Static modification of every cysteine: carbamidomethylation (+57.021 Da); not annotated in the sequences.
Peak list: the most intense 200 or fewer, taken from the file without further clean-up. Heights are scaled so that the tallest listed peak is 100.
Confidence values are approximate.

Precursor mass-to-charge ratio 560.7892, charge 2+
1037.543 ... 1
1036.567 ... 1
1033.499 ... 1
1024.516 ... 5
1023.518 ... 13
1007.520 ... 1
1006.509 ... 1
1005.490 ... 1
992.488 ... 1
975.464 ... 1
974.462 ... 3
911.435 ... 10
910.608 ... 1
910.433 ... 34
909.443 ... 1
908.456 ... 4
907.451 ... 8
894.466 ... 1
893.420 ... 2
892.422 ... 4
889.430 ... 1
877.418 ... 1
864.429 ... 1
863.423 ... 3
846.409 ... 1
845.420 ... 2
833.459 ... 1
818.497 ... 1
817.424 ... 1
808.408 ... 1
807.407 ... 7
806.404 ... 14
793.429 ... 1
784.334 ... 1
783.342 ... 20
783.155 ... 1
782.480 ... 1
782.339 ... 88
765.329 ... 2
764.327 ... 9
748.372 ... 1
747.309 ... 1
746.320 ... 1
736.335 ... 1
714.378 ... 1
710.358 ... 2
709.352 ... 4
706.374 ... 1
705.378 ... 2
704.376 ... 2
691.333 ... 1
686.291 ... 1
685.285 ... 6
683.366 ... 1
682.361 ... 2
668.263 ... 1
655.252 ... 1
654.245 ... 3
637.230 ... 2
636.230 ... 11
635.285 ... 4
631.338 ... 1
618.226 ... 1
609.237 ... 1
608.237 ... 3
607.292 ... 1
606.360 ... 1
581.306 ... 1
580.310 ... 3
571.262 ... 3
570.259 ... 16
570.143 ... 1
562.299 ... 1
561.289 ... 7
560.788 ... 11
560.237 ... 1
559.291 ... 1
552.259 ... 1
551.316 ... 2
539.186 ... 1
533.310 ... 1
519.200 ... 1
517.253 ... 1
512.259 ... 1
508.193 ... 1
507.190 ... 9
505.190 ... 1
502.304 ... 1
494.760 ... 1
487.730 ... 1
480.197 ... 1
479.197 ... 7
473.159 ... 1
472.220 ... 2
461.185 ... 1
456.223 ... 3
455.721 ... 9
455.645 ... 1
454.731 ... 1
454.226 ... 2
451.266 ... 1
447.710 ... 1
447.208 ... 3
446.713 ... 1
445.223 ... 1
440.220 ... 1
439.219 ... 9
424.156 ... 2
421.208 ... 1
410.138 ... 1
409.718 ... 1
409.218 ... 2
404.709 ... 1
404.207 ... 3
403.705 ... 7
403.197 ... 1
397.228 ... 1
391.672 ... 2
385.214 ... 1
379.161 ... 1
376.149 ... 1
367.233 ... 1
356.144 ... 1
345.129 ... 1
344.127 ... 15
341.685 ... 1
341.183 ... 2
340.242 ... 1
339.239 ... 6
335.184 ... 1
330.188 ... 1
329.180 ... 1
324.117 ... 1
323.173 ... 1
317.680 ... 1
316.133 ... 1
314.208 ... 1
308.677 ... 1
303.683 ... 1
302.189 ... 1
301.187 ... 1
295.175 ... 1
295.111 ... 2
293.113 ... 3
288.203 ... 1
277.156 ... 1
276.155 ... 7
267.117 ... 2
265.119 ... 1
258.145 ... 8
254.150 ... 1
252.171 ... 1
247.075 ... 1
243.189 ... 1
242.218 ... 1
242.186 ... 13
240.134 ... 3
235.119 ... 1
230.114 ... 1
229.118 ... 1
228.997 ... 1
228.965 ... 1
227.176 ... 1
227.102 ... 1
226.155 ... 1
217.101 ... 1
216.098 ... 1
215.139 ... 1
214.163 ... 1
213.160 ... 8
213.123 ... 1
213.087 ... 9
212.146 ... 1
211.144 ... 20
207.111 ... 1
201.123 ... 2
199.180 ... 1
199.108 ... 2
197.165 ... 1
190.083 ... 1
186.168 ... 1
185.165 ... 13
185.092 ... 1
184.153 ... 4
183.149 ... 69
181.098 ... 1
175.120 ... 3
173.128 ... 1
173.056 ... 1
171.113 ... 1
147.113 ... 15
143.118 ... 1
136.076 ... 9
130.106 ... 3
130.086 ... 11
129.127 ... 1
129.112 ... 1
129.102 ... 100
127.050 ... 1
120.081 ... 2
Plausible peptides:
1. PLKPDMYEK, probability 99%
Mods: none
Chemical formula: C51H81N11O15S
Cleavages seen: 8 of 8
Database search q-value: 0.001
Precursor neutral mass: 1119.564 Da
Residues whose order the peaks leave open: none
Fragment annotation: 129.102 = y(1)-H2O, 130.086 = y(1)-NH3, 136.076 = imm. Y, 147.113 = y(1), 183.149 = a(2), 184.153 = a(2) M+1, 185.092 = internal-PD-CO, 211.144 = b(2), 212.146 = b(2) M+1, 213.087 = internal-PD, 226.155 = internal-KP, 242.186 = internal-LK, 243.189 = internal-LK M+1, 247.075 = internal-DM, 258.145 = y(2)-H2O, 265.119 = internal-YE-CO, 267.117 = internal-MY-CO, 276.155 = y(2), 277.156 = y(2) M+1, 293.113 = internal-YE, 295.111 = internal-MY, 339.239 = b(3), 340.242 = b(3) M+1, 341.183 = internal-KPD, 344.127 = internal-PDM, 345.129 = internal-PDM M+1, 391.672 = y(6)^2, 410.138 = internal-DMY, 421.208 = y(3)-H2O, 424.156 = internal-MYE, 439.219 = y(3), 440.220 = y(3) M+1, 446.713 = y(7)-H2O^2, 447.208 = y(7)-NH3^2, 447.710 = y(7)-NH3^2 M+1, 455.721 = y(7)^2, 456.223 = y(7)^2 M+1, 472.220 = internal-KPDM, 507.190 = internal-PDMY, 508.193 = internal-PDMY M+1, 512.259 = y(8)^2, 533.310 = b(5)-H2O, 551.316 = b(5), 560.788 = precursor^2, 561.289 = precursor^2 M+1, 570.259 = y(4), 571.262 = y(4) M+1, 636.230 = internal-PDMYE, 637.230 = internal-PDMYE M+1, 668.263 = y(5)-NH3, 682.361 = b(6), 683.366 = b(6) M+1, 685.285 = y(5), 686.291 = y(5) M+1, 764.327 = y(6)-H2O, 765.329 = y(6)-H2O M+1, 782.339 = y(6), 783.342 = y(6) M+1, 817.424 = a(7), 845.420 = b(7), 892.422 = y(7)-H2O, 893.420 = y(7)-H2O M+1, 910.433 = y(7), 911.435 = y(7) M+1, 974.462 = b(8), 975.464 = b(8) M+1, 1023.518 = y(8), 1024.516 = y(8) M+1

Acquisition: Sample details: organism: Metallosphaera javensis; material: whole cells; treatment: none (host monoculture). Digestion enzyme: trypsin. Instrument and fragmentation method: Orbitrap Exploris 480, HCD.